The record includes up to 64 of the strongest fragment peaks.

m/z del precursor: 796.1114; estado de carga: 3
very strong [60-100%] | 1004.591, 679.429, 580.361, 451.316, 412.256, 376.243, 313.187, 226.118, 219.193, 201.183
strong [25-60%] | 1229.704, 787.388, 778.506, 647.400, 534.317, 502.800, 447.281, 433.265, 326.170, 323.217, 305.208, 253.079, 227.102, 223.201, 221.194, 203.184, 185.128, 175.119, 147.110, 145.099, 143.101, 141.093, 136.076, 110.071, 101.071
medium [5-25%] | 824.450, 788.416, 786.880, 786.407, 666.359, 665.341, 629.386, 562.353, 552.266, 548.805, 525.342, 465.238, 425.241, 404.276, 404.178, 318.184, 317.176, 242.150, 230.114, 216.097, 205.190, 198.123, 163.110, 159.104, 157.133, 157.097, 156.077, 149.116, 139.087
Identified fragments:
y1	451.32
y2	580.36
y3	679.43
y6	1004.59
y6++	502.80
y8	1229.70
b2	185.13
b3	313.19
b4	412.26
b5	525.34
y2-H2O	562.35
b8-NH3	824.45
a2	157.13
int PEV	326.17
int TQSS	404.18
int PEVV	425.24
imm(Q)	101.07
Leading candidate: ALQVITQSSQTPQPEVVEK(itraq8) - 99%
Modified residues: an iTRAQ 8-plex tag on K19
Calculated mass: 2385.3058 Da
From protein: Putative ribosome-binding protein 1 isoform X4 (C7M84_002150, A0A3R7N799)
Protein positions: 13-31
Protein's organism: Penaeus vannamei

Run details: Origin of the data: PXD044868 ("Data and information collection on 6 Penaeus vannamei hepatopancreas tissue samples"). Material from Penaeus vannamei was analysed. Protein digestion was performed with trypsin. Instrument = Q Exactive HF.